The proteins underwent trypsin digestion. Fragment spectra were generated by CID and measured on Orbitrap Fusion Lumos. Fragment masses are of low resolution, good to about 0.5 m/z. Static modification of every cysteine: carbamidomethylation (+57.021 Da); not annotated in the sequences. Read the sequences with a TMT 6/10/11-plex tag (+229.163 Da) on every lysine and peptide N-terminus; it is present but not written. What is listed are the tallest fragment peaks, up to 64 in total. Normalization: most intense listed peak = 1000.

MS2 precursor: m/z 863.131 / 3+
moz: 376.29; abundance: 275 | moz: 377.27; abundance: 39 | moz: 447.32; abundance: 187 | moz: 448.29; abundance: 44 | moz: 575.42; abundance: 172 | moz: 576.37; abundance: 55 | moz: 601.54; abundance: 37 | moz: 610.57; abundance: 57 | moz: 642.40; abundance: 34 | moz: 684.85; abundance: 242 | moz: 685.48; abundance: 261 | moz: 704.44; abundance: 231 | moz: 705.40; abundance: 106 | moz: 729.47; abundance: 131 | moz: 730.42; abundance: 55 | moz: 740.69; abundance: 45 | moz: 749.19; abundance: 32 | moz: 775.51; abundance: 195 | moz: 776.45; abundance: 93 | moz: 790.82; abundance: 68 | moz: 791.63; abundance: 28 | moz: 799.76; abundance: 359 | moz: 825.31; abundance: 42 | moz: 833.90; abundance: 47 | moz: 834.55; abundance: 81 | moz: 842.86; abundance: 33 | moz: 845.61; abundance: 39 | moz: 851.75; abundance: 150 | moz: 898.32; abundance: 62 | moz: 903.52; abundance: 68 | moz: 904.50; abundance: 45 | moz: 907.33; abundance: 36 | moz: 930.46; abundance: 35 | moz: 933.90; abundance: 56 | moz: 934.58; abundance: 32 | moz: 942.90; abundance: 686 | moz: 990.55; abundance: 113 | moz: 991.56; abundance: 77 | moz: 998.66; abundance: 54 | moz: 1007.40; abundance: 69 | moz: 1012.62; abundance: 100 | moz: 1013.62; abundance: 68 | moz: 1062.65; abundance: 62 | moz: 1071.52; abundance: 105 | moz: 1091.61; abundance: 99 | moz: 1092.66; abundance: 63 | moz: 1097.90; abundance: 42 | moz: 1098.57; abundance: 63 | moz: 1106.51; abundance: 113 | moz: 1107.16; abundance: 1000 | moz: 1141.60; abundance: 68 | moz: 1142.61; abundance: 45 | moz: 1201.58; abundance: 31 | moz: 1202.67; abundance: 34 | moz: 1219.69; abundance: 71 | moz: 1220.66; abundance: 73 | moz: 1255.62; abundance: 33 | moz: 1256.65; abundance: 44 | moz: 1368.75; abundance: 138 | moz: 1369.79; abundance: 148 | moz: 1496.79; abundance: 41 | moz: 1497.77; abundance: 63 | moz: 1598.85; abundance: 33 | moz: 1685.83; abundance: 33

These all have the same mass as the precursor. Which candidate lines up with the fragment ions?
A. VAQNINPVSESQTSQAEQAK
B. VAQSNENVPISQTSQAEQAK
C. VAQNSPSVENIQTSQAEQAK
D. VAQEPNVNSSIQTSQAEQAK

Answer: C, VAQNSPSVENIQTSQAEQAK. Number of matched b and y ions: 13 for A, 15 for B, 18 for C and 13 for D.

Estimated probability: 99%
Fragment matches: 376.29 y1 | 377.27 y1 M+1 | 447.32 y2 | 448.29 y2 M+1 | 575.42 y3 | 576.37 y3 M+1 | 642.40 b4 | 684.85 b11(2+) | 704.44 y4 | 705.40 y4 M+1 | 729.47 b5 | 730.42 b5 M+1 | 775.51 y5 | 776.45 y5 M+1 | 799.76 b13(2+) | 842.86 b14(2+) | 903.52 y6 | 904.50 y6 M+1 | 930.46 y15(2+) | 942.90 b16(2+) | 990.55 y7 | 991.56 y7 M+1 | 1012.62 b8 | 1013.62 b8 M+1 | 1071.52 b18(2+) | 1091.61 y8 | 1092.66 y8 M+1 | 1106.51 b19(2+) | 1141.60 b9 | 1142.61 b9 M+1 | 1201.58 y9-H2O | 1202.67 y9-NH3 | 1219.69 y9 | 1255.62 b10 | 1368.75 b11 | 1369.79 b11 M+1 | 1496.79 b12